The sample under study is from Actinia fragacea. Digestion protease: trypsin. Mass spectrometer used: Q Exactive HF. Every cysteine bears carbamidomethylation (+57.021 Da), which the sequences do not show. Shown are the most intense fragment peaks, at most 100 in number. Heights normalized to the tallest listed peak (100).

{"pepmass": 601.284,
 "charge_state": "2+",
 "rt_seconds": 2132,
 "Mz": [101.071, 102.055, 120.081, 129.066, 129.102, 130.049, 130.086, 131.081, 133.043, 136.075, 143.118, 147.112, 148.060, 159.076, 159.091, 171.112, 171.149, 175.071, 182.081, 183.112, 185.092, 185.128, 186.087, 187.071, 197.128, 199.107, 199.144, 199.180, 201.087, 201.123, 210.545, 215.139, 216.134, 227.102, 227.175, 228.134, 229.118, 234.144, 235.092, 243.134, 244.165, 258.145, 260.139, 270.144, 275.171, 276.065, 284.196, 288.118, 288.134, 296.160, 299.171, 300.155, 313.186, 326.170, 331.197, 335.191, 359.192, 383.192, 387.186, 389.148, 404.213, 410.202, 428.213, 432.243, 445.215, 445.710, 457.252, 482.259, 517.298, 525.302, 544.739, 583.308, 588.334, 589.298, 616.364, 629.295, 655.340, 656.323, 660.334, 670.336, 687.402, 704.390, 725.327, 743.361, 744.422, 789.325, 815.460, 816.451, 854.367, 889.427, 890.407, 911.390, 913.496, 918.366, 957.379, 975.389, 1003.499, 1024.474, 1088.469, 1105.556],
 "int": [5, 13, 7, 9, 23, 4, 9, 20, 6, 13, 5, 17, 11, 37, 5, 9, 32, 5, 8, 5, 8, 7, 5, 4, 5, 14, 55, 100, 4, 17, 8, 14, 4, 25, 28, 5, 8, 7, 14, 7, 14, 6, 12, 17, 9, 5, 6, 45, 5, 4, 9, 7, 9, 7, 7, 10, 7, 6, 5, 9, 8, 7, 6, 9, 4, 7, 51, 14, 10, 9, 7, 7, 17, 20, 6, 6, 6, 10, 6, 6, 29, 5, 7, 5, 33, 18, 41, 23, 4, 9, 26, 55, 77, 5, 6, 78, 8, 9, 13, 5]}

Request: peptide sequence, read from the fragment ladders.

With m/z 601.284 and charge 2+, the precursor has a neutral mass of 1200.553 Da.

y ladder as read from the C-terminus, with water plus a proton (19.018) as the base:
y1 147.112: +128.094 = K
y2 234.144: +87.032 = S
y3 335.191: +101.047 = T
y4 482.259: +147.068 = F
y5 629.295: +147.036 = M(+15.99)
y6 789.325: +160.030 = C(+57.02)
y7 918.366: +129.041 = E
y8 975.389: +57.023 = G
y9 1088.469: +113.080 = L/I
Beyond the last y ion, up to the whole peptide (MH+): 113.09 = L/I

For the b series, read from the N-terminus and start from a proton (1.007):
b2 227.175: +226.168 = perhaps L/I + L/I
b3 284.196: +57.021 = G

matched_peptide = ILGECM[Oxidation]FTSK; calculated_mass = 1200.552 Da. The ladders do not distinguish L from I.

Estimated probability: 99%
Marked peaks:
m/z 199.180: a2
m/z 975.389: y8
m/z 911.390: y8-CH4SO
m/z 227.175: b2
m/z 129.102: y1-H2O
m/z 789.325: y6
m/z 147.112: y1
m/z 482.259: y4
m/z 1088.469: y9
m/z 102.055: imm. E
m/z 335.191: y3
m/z 1024.474: y9-CH4SO
m/z 130.086: y1-NH3
m/z 234.144: y2
m/z 725.327: y6-CH4SO
m/z 120.081: imm. F
m/z 300.155: internal LGE
m/z 544.739: y9²⁺
m/z 284.196: b3
m/z 957.379: y8-H2O
m/z 133.043: imm. C(cam)
m/z 629.295: y5
m/z 918.366: y7
m/z 854.367: y7-CH4SO
m/z 216.134: y2-H2O
Another precursor seems to contribute: SAEVAGAVIEGAK/2 at m/z 601.32, with b2 159.076, y3 275.171, b3 288.118, b4 387.186, y4 404.213, y5 517.298, y6 616.364, y7 687.402, y8 744.422, y9 815.460